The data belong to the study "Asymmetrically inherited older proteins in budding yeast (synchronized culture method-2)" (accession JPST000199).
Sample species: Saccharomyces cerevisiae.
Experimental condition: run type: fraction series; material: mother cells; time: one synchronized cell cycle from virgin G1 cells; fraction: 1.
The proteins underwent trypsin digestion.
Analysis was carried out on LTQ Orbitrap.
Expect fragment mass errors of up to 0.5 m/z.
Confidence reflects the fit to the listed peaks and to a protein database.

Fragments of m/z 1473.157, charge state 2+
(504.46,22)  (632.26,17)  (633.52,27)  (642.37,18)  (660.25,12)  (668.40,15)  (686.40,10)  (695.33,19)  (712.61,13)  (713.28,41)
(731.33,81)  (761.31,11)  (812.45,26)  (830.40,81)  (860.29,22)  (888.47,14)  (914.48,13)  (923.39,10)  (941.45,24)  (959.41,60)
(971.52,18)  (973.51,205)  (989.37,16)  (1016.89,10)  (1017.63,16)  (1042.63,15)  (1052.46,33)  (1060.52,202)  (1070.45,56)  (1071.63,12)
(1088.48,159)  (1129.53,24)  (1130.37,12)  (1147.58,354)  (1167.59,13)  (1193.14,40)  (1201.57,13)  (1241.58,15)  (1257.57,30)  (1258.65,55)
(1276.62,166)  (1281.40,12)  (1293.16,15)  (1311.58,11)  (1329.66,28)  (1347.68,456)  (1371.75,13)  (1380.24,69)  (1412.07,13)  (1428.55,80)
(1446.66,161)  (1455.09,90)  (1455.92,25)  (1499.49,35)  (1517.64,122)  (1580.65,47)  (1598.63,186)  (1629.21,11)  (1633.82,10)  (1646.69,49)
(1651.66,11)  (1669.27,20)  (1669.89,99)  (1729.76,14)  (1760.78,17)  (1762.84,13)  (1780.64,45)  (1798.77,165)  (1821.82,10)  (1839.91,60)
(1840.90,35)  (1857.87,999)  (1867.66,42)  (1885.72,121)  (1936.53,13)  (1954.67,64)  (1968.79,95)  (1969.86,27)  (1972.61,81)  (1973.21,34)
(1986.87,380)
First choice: ADSSAEAVVEEPNEAVAESSPNEEATGQK [0.99]
Modified residues: none | Elemental formula: C119H189N33O54 | Calculated mass: 2944.3058 Da | Protein match: Chitin biosynthesis protein CHS5 (CHS5, Q12114) | Residues: 381-409 | Species: Saccharomyces cerevisiae | Order not fixed by the main ion series: A1-D2, S3-A5, A7-V8, P12-N13, P21-E23, A25-K29
Peak annotations: y5 (504.46); y6 (633.52); b8-H2O (713.28); b8 (731.33); b9-H2O (812.45); b9 (830.40); b10-H2O (941.45); b10 (959.41); y9 (973.51); y10 (1060.52); b11-H2O (1070.45); b11-H2O isotope (1071.63); b11 (1088.48); y11-H2O (1129.53); y11-H2O isotope (1130.37); y11 (1147.58); y23++ (1193.14); y24++ (1257.57); y12-H2O (1258.65); y12 (1276.62); y13-H2O (1329.66); y13 (1347.68); y27++ (1380.24); b14 (1428.55); y14 (1446.66); y15 (1517.64); b16-H2O (1580.65); b16 (1598.63); y16 (1646.69); b17 (1669.89); b18-H2O (1780.64); b18 (1798.77); y18-H2O (1839.91); y18 (1857.87); b19 (1885.72); y19-H2O (1968.79); y19 (1986.87)